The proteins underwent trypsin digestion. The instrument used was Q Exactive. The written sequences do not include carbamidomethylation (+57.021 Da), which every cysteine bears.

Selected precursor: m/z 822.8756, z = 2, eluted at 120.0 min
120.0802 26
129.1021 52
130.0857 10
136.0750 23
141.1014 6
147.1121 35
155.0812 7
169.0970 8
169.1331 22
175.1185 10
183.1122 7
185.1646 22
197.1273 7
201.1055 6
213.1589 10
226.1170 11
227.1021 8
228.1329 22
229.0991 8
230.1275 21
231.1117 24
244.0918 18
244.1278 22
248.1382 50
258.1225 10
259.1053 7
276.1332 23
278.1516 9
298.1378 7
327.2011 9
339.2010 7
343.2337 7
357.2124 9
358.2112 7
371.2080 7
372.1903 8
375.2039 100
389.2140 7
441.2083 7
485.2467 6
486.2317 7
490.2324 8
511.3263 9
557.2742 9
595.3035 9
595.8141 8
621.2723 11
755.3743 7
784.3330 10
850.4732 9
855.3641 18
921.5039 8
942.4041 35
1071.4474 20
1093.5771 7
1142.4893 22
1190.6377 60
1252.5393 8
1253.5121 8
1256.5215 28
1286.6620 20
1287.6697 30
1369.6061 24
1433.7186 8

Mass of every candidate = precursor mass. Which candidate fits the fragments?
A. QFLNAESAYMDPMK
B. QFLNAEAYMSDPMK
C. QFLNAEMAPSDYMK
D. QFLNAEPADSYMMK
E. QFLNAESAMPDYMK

A; QFLNAESAYMDPMK. Matched b and y ions per candidate: 14 for A, 11 for B, 10 for C, 9 for D and 12 for E.

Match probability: 0.99
Identified fragments: 120.0802 Imm-F, 129.1021 y1-H2O, 130.0857 y1-NH3, 136.0750 Imm-Y, 147.1121 y1, 201.1055 internal PM-CO, 228.1329 internal LN, 229.0991 internal PM, 248.1382 a2, 258.1225 b2-H2O, 259.1053 b2-NH3, 276.1332 b2, 278.1516 y2, 371.2080 b3-H2O, 372.1903 b3-NH3, 375.2039 y3, 389.2140 b3, 485.2467 b4-H2O, 486.2317 b4-NH3, 490.2324 y4, 557.2742 b5-NH3, 621.2723 y5, 784.3330 y6, 855.3641 y7, 942.4041 y8, 1071.4474 y9, 1142.4893 y10, 1252.5393 b11-H2O, 1253.5121 b11-NH3, 1256.5215 y11, 1369.6061 y12
Probable co-eluting peptide: VINEPTAAALAYGLDK, 2+, precursor 823.44. Ions: 213.1589 b2, 327.2011 b3, 595.3035 y5, 921.5039 y9, 1093.5771 y11, 1190.6377 y12, 1433.7186 y14